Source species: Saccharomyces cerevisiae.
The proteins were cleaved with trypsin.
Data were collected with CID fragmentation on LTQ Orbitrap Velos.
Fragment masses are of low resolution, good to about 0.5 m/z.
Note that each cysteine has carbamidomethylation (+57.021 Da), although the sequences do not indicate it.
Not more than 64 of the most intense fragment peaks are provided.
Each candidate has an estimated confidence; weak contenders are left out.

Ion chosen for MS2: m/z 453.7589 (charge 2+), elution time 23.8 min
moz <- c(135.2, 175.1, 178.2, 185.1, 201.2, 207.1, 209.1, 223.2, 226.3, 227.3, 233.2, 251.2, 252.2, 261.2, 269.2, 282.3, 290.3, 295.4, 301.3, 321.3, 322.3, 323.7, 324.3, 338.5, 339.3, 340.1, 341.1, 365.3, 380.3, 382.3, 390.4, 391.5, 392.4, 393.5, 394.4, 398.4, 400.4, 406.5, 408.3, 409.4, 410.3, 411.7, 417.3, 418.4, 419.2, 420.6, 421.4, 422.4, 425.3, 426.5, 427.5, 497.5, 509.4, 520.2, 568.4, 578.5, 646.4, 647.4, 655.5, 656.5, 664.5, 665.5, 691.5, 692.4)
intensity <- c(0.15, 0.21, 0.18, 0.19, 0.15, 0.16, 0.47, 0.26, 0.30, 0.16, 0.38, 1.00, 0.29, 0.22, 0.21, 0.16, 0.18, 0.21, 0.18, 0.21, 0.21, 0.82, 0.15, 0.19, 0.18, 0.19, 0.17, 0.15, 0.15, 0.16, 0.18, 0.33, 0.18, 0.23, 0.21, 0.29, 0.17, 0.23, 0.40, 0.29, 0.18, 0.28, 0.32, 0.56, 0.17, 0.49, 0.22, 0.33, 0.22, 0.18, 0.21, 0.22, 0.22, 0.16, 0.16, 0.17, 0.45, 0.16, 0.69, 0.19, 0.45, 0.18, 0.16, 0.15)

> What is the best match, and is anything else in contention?
FIHDAAVK(+6.02)
ID confidence: 98%

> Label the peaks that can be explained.
y6++ or y3	323.7
b6	655.5
y6	646.4
a2	233.2
b3	398.4
b2	261.2
y5	509.4
b6 isotope	656.5
y6 isotope	647.4
b3-H2O or y7++	380.3

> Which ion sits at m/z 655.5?
At m/z 655.5 the ion is b6, which denotes the first 6 residues (FIHDAA), charge 1+.

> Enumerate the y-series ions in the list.
y5 and y6.

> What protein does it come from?
5-methyltetrahydropteroyltriglutamate--homocysteine methyltransferase (MET6, P05694), residues 399 to 406.